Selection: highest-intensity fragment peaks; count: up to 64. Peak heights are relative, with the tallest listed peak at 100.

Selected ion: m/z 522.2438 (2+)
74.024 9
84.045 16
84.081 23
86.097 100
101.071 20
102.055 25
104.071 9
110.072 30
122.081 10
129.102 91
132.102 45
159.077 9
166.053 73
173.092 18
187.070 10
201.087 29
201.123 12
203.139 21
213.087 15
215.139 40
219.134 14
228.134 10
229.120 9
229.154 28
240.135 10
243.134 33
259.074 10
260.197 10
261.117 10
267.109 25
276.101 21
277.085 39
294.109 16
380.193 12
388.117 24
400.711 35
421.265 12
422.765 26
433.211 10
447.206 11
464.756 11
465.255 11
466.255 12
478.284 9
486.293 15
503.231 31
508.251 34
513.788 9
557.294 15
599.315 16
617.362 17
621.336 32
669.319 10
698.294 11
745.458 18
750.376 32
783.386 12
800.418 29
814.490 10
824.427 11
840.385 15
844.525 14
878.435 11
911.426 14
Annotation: 166.053: y1 +M[+15.9949]; 294.109: y2 +Q; 267.109: b2 +HE; 380.193: b3 +L; 508.251: b4 +Q; 621.336: b5 +L; 750.376: b6 +E; 878.435: b7 +Q; 276.101: y2-H2O; 277.085: y2-NH3; 84.045: Imm-E-H2O; 86.097: Imm-L/I; 101.071: Imm-Q; 102.055: Imm-E; 110.072: Imm-H
Best candidate: HELQLEQM[+15.9949], probability 99%
Mods: oxidation on M8 | Calculated monoisotopic mass: 1042.4753 Da | Mass error: -2.2 ppm | Explained intensity: 36% | Bond coverage: 6 of 7 | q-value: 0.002 | From protein: Serine/threonine-protein kinase 10 (STK10, O94804) | Protein positions: 587-594 | Organism: Homo sapiens
Likely co-fragmented peptide: AEVKERVTL, 2+, precursor 522.81. Ions: 132.102: y1; 201.087: b2; 557.294: b5; 617.362: y5; 745.458: y6; 844.525: y7

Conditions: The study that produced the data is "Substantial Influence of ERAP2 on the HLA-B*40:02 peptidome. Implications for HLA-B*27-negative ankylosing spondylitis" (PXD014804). Sampled organism(s): Homo sapiens. Sample details: strain: HMy2.C1R transfected with HLA-B*40:02; material: B lymphoblastoid cells; extract: HLA class I-bound peptides (W6/32 immunoaffinity, acid elution). No protease digestion was performed before the peptides were measured. Instrument: Q Exactive (fragmentation by HCD).